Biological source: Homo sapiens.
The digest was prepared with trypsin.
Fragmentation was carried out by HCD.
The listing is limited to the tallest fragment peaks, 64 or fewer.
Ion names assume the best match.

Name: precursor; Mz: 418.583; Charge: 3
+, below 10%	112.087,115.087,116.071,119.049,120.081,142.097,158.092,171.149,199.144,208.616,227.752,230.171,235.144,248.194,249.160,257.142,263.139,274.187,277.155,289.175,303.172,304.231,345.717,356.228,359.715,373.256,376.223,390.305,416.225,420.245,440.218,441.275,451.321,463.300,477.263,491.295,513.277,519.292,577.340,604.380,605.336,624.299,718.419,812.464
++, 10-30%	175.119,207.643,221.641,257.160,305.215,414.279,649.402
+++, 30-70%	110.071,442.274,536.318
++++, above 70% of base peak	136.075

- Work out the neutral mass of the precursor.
  (m/z − 1.00728) × 3 = 1252.727 Da.

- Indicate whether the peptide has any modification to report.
  Yes, modified as follows: a TMTpro tag on the N-terminus.

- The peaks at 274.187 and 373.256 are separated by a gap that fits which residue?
  Difference 99.069, in line with valine (V) (residue mass 99.068).

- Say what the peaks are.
  175.119 = y(1) +R, 274.187 = y(2) +V, 373.256 = y(3) +V, 536.318 = y(4) +Y, 649.402 = y(5) +I, 812.464 = y(6) +Y, 442.274 = b(1) +[TMTpro]-H, 221.641 = b(1)++, 605.336 = b(2) +Y, 303.172 = b(2)++, 718.419 = b(3) +I, 359.715 = b(3)++, 158.092 = y(1)-NH3, 257.160 = y(2)-NH3, 356.228 = y(3)-NH3, 519.292 = y(4)-NH3, 414.279 = a(1), 577.340 = a(2), 171.149 = int VV-CO, 199.144 = int VV, 235.144 = int YV-CO, 249.160 = int YI-CO, 263.139 = int YV, 277.155 = int YI, 376.223 = int IYV, 440.218 = int YIY, 110.071 = imm H, 112.087 = imm R-NH3, 136.075 = imm Y, 305.215 = whole tag

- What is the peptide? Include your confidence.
  [TMTpro]-HYIYVVR, probability 0.99

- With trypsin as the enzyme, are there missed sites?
  Zero.